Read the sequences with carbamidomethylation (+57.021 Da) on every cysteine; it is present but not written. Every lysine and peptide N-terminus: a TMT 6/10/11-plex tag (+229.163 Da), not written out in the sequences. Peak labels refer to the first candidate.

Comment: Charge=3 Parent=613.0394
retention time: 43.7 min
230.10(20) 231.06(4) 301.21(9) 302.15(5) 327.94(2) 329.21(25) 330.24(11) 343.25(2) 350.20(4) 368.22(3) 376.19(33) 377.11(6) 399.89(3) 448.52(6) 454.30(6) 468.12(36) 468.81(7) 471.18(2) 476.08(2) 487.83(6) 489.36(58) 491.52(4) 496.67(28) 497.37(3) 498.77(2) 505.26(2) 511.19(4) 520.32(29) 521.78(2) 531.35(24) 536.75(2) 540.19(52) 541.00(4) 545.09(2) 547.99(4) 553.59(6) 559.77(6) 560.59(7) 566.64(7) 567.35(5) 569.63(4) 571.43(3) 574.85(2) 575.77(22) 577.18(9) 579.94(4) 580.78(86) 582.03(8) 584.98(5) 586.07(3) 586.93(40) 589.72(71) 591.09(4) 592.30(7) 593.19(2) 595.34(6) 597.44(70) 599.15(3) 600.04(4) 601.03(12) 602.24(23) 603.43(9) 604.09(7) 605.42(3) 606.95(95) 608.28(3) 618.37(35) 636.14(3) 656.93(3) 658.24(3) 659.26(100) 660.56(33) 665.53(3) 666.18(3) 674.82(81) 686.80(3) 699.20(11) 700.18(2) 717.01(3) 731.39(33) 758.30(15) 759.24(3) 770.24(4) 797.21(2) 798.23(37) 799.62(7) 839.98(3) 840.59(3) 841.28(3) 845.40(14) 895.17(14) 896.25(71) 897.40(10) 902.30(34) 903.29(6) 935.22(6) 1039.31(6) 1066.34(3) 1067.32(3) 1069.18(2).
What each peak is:
  376.19 y1 +K
  489.36 y2 +I
  602.24 y3 +I
  659.26 y4 +G
  758.30 y5 +V
  845.40 y6 +S
  902.30 y7 +G
  520.32 y8++ +H
  699.20 b4
  798.23 b5 +V
  935.22 b6 +H
  468.12 b6++
  496.67 b7++ +G
  540.19 b8++ +S
  589.72 b9++ +V
  618.37 b10++ +G
  674.82 b11++ +I
  731.39 b12++ +I
  531.35 b8-H2O++
  580.78 b9-H2O++
  606.95 precursor-H2O+++
  377.11 y1 M+1
  603.43 y3 M+1
  700.18 b4 M+1
  759.24 y5 M+1
  903.29 y7 M+1
Peptide matches:
  LQNNVHGSVGIIK (99%)
Modifications: only the fixed ones
Elemental formula: C76[13C]8H143N21[15N]2O22
Theoretical neutral mass: 1836.0987 Da
Precursor error: -1.3 ppm
Matched intensity: 61%
Bonds covered: 9 of 12
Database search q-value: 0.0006
Organism: Mus musculus
Observed mass: 1836.096 Da
Order taken from the database: L1-N4

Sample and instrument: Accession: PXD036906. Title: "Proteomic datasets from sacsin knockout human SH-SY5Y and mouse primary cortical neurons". The sample is from Mus musculus. The proteins had been digested by trypsin. Fragmented using CID. Expect fragment mass errors of up to 0.5 m/z.